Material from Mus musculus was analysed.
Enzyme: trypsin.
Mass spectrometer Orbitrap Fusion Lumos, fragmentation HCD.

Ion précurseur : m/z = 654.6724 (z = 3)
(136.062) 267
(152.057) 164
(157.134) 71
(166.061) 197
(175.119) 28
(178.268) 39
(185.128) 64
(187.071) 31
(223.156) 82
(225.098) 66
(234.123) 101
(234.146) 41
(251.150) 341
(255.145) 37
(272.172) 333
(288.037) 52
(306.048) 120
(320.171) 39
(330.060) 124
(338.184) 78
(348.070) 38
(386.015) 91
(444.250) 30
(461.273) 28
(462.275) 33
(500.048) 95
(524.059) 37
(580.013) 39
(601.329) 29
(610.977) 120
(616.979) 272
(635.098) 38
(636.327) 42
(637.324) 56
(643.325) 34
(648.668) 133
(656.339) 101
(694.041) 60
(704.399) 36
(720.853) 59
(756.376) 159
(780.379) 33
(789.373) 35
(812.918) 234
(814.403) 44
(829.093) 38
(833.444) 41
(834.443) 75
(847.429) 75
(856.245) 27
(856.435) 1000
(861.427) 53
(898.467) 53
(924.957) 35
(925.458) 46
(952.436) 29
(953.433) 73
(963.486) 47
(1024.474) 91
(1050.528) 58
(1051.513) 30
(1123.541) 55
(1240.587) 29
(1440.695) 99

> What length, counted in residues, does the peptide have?
A total of 18 residues.

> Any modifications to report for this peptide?
Negative.

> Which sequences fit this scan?
IHSLAEGAERPAEISEPR
Estimated probability: 99%
Other contenders: none in contention

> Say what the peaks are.
int. LA-CO at 157.134, y1 at 175.119, int. LA at 185.128, int. EG at 187.071, a2 at 223.156, int. HS at 225.098, b2 at 251.150, y2-NH3 at 255.145, y2 at 272.172, b3-H2O at 320.171, b3 at 338.184, y5 at 601.329, y17^3+ at 616.979, prec-H2O^3+ at 648.668, y12^2+ at 656.339, y13^2+ at 720.853, y14^2+ at 756.376, y15^2+ at 812.918, y16-H2O^2+ at 847.429, y16^2+ at 856.435, y8 at 898.467, y17^2+ at 924.957, y17^2+ isotope at 925.458, y13 at 1440.695